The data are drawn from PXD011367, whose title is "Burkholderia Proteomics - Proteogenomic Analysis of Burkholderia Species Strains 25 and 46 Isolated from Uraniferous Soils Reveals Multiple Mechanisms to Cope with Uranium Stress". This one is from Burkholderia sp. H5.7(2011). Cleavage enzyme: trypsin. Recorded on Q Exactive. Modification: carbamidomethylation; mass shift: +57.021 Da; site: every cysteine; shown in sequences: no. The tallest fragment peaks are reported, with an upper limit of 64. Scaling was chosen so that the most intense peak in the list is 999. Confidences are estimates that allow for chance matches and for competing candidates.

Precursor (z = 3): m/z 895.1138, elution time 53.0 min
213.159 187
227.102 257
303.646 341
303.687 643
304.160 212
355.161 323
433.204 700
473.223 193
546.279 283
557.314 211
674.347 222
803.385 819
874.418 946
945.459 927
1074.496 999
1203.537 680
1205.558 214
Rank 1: IVMNVQIQSPEQLEEAAEQIEER
How sure: almost certain, 99%
Elemental formula: C113H187N31O42S; Calculated monoisotopic mass: 2682.3171 Da; Mass error: +0.9 ppm; Cleavages seen: 11 of 22; Neutral mass: 2682.320 Da; Order not shown by the fragments: I1-V2, M3-V5, Q6-L13, E22-R23
Interpreted peaks:
213.159,b2
227.102,int PE
304.160,y2
355.161,int PEQ
433.204,y3
546.279,y4
557.314,b5
674.347,y5
803.385,y6
874.418,y7
945.459,y8
1074.496,y9
1203.537,y10